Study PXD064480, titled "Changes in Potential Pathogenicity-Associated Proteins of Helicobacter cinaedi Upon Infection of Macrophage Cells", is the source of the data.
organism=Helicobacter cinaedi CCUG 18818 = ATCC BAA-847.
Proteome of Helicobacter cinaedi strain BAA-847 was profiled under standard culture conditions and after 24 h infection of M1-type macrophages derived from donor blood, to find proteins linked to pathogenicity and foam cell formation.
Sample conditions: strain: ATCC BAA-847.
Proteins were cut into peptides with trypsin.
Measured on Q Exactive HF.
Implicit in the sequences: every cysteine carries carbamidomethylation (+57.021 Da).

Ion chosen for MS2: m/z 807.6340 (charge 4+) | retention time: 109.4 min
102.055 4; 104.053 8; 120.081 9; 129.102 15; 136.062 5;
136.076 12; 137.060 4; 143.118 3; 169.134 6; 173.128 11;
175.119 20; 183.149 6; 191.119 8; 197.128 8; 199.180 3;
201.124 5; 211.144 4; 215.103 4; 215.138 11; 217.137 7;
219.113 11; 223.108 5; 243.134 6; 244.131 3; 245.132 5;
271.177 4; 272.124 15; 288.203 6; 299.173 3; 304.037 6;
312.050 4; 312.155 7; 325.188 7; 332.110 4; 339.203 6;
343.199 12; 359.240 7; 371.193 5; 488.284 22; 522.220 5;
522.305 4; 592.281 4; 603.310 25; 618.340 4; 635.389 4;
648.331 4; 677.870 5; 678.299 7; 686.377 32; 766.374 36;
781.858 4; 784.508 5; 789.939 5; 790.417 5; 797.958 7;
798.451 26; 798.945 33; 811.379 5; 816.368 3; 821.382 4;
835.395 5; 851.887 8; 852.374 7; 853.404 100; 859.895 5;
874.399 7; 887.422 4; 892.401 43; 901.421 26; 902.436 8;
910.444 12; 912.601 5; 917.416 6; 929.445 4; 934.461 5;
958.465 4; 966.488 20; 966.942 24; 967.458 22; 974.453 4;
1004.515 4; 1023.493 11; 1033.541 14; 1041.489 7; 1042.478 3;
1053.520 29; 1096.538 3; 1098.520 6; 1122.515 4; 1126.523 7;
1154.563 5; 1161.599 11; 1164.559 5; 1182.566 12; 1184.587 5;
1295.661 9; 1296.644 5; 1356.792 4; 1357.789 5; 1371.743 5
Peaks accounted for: 102.055: immonium E | 104.053: immonium M | 120.081: immonium F | 136.076: immonium Y | 173.128: internal SI-CO | 175.119: y1 | 201.124: internal SI | 215.103: b2 | 215.138: internal LE-CO | 217.137: internal ML-CO | 243.134: internal LE | 244.131: a3 | 245.132: internal ML | 271.177: y2-NH3 | 272.124: b3 | 288.203: y2 | 343.199: a4 | 359.240: y3 | 371.193: b4 | 488.284: y4 | 522.220: internal YDKD | 603.310: y5 | 648.331: y11(2+) | 766.374: y6 | 816.368: b14(2+) | 821.382: b22(3+) | 835.395: y7-H2O | 851.887: b15(2+) | 853.404: y7 | 874.399: b8-H2O | 892.401: b8 | 901.421: b16(2+) | 966.488: y8 | 966.942: b17(2+) | 1023.493: b18(2+) | 1053.520: y9 | 1098.520: a10 | 1122.515: b20-H2O(2+) | 1126.523: b10 | 1164.559: y10-H2O | 1182.566: y10 | 1295.661: y11
Rank 1: VDGVYDKDPHKFDDAVMLESISYDEALR (very strong)
PTMs: none | Chemical formula: C142H215N35O49S | Mass error: -1.8 ppm | Explained intensity: 58% | Bond coverage: 19 of 27 | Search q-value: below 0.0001 | Precursor neutral mass: 3226.507 Da | Order taken from the database: V1-D2, Y5-D8, P9-H10, K11-D14